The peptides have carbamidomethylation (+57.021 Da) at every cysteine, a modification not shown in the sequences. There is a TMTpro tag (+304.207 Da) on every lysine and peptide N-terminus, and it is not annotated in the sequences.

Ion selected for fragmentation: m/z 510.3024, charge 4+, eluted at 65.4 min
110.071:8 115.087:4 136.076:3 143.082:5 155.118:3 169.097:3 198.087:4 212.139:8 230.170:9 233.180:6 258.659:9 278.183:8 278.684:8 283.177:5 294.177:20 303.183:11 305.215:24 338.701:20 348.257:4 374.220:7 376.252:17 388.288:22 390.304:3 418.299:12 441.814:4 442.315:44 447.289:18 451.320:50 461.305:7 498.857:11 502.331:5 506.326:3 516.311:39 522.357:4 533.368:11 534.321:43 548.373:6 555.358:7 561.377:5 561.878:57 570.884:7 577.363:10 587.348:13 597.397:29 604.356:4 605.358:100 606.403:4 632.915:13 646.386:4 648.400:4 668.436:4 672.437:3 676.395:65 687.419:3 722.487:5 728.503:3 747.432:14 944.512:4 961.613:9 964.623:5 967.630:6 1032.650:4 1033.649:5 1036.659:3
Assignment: AASAAAAGS[Phospho]LKK - 0.99
Modifications: phosphorylation on S9
Elemental formula: C68[13C]21H156N17[15N]6O27P
Calculated monoisotopic mass: 2037.1805 Da
Mass error: -0.0 ppm
Explained intensity: 69%
Backbone bonds with an ion: 9 of 11
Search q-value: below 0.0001
Source protein: Protein ELFN1 (ELFN1, P0C7U0)
Taxon: Homo sapiens
Measured neutral mass: 2037.180 Da
Stretches of unproven order: A7-S9
Fragment matches:
451.320: y1
442.315: y2++
498.857: y3++
646.386: y6++
376.252: b1
447.289: b2
534.321: b3
605.358: b4
676.395: b5
747.432: b6
533.368: y4-H3PO4++
561.878: y5-H3PO4++
597.397: y6-H3PO4++
632.915: y7-H3PO4++
668.436: y8-H3PO4++
516.311: b3-H2O
587.348: b4-H2O
944.512: b9-H3PO4
348.257: a1
506.326: a3
577.363: a4
648.400: a5
115.087: int AA-CO
143.082: int AA
305.215: whole tag

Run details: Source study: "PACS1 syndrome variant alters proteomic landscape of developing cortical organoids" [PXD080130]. The biological material was derived from Homo sapiens. Organoids were sonicated and digested with trypsin on S-Traps, then labelled in five TMTpro 16-plexes with a pooled reference channel. Peptides were split for high-pH reverse-phase fractionation (8 fractions) and Fe-NTA phosphopeptide enrichment (5 fractions), then analysed on an Orbitrap Fusion Lumos. The sample: material: cortical organoids. Protease used: trypsin. The fragmentation method was HCD, and the measurements were made on Orbitrap Fusion Lumos.